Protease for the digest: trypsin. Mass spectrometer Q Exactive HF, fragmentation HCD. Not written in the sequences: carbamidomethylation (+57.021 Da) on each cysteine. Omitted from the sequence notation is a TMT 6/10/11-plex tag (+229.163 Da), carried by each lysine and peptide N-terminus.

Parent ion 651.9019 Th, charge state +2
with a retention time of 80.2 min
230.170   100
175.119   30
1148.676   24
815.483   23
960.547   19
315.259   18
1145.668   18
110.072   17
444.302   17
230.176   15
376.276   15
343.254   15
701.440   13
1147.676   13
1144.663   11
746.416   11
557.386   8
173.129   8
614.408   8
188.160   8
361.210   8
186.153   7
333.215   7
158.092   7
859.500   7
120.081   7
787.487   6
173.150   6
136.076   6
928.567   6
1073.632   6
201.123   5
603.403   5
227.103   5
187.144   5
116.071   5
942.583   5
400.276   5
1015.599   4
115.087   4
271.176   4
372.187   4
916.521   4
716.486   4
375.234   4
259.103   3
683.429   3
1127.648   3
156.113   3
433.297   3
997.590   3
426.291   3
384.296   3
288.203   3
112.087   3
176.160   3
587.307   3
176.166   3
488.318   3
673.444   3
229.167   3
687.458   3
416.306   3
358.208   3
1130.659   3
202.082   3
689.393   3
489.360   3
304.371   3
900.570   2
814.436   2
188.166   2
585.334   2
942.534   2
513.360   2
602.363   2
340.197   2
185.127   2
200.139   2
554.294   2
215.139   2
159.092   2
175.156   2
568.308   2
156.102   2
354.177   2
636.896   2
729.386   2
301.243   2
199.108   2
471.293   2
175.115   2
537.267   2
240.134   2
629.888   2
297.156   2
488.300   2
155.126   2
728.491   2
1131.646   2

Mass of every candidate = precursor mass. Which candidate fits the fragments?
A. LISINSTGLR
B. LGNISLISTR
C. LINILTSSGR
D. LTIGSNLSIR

D, i.e. LTIGSNLSIR. b and y ions with a match: 5 for A, 4 for B, 3 for C and 17 for D.

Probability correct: 99%
Explained peaks:
112.087  Imm-R-NH3
158.092  y1-NH3
175.119  y1
230.170  whole tag
259.103  internal GSN
271.176  y2-NH3
288.203  y2
315.259  a1
343.254  b1
358.208  y3-NH3
372.187  internal IGSN
375.234  y3
416.306  a2
426.291  b2-H2O
444.302  b2
471.293  y4-NH3
488.318  y4
557.386  b3
585.334  y5-NH3
602.363  y5
614.408  b4
673.444  a5
683.429  b5-H2O
689.393  y6
701.440  b5
729.386  y7-NH3
746.416  y7
787.487  a6
815.483  b6
859.500  y8
900.570  a7
928.567  b7
942.534  y9-H2O
960.547  y9
997.590  b8-H2O
1015.599  b8